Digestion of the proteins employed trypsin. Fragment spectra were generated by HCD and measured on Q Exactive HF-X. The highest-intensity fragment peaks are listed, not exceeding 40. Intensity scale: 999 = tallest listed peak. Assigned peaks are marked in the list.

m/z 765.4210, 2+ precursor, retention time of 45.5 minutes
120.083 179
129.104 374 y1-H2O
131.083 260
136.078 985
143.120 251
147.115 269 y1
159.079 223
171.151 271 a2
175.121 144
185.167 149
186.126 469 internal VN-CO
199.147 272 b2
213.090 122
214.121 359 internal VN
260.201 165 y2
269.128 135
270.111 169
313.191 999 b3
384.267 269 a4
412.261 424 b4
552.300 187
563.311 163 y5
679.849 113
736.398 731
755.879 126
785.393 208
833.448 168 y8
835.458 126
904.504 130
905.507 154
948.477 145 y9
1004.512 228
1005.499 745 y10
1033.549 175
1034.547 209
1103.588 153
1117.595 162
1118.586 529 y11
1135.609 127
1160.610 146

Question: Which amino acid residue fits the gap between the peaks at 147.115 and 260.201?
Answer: The gap equals 113.086 and corresponds to leucine or isoleucine (L/I), which has a residue mass of 113.084.

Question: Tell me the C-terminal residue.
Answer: K (lysine).

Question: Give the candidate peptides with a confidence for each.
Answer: VVNVIGN[+0.9840]GNVSTDIK
Confidence in the match: 0.98

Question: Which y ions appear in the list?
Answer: y1, y2, y5, y8, y9, y10 and y11.